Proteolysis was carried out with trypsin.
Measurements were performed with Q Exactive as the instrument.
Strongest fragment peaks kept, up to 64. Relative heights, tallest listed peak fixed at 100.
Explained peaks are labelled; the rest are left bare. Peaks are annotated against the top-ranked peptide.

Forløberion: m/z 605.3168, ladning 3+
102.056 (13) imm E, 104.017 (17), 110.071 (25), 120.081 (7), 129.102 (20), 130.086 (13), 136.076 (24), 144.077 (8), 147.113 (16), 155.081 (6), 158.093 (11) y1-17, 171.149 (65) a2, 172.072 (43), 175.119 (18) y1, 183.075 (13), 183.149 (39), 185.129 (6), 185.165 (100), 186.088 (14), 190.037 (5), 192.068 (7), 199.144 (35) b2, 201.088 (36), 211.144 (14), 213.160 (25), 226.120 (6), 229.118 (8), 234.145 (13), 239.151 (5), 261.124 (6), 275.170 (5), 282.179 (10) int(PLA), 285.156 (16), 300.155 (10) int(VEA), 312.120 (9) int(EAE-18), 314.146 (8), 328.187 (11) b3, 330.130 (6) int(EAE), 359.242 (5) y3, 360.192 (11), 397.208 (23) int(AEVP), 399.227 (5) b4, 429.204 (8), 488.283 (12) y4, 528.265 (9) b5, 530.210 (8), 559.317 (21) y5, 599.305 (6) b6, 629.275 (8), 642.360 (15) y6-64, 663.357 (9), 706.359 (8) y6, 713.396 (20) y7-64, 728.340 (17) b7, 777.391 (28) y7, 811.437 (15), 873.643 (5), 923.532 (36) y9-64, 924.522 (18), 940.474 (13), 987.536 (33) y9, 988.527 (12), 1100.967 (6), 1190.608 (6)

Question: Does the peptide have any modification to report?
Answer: Reportable modification: yes; oxidation on M12.

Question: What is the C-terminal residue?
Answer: Arginine, written R.

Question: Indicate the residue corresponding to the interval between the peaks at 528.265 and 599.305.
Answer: The gap comes to 71.040. The residue that fits is alanine (A), residue mass 71.037.

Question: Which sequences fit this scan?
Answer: VVEAEAEVPLAM(ox)AEALR
Estimated confidence: 99%

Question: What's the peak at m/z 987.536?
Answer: Assignment for m/z 987.536: y9, i.e. the last 9 residues (PLAMAEALR), charge 1+.

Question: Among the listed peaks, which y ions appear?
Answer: y1, y3, y4, y5, y6, y7 and y9.